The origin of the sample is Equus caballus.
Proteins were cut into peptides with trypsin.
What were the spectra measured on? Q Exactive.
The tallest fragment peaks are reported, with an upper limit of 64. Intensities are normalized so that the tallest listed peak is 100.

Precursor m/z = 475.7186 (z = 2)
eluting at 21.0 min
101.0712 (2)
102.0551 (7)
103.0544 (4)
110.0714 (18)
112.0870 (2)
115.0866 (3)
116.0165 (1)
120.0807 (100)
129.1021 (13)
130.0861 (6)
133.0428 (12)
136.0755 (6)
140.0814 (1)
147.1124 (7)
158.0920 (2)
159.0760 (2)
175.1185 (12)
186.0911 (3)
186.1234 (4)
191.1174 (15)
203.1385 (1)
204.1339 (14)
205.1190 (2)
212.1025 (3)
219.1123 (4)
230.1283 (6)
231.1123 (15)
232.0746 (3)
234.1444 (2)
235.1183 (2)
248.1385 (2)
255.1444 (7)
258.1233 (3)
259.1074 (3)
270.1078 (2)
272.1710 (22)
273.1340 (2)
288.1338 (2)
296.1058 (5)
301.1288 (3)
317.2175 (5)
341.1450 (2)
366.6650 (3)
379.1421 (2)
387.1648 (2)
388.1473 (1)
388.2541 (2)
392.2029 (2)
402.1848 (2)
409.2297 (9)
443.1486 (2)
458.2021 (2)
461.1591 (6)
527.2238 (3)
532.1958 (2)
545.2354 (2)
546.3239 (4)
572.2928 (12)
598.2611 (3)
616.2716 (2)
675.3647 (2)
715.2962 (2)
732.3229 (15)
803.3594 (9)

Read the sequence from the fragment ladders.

Given a precursor m/z of 475.7186 and a charge of 2+, the neutral mass equals 949.423 Da.

y ladder (C-terminus first), start = water + proton (19.018):
y1 175.1185: +156.1007 = R
y2 272.1710: +97.0525 = P
y3 409.2297: +137.0587 = H
y4 572.2928: +163.0631 = Y
y5 732.3229: +160.0301 = C(+57.02)
y6 803.3594: +71.0365 = A
Last y ion to whole peptide (MH+): 147.07 = F

Starting from a proton (1.007), the b series reads from the N-terminus:
b2 219.1123: +218.1050 = tentatively A + F, order unknown
b3 379.1421: +160.0298 = C(+57.02)

Matched to FAC[+57.0215]YHPR, 949.423 Da calc.

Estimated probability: 99%
Fragment ions: 120.0807 -> F immonium; 272.1710 -> y2; 110.0714 -> H immonium; 191.1174 -> a2; 732.3229 -> y5; 133.0428 -> C(cam) immonium; 572.2928 -> y4; 175.1185 -> y1; 409.2297 -> y3; 803.3594 -> y6; 255.1444 -> y2-NH3; 461.1591 -> C[+57.0215]YH internal; 136.0755 -> Y immonium; 219.1123 -> b2; 301.1288 -> YH internal; 232.0746 -> AC[+57.0215] internal; 366.6650 -> y5++; 379.1421 -> b3; 392.2029 -> y3-NH3; 715.2962 -> y5-NH3; 235.1183 -> HP internal; 158.0920 -> y1-NH3; 532.1958 -> AC[+57.0215]YH internal; 273.1340 -> YH-CO internal; 112.0870 -> R-NH3 immonium; 402.1848 -> y6++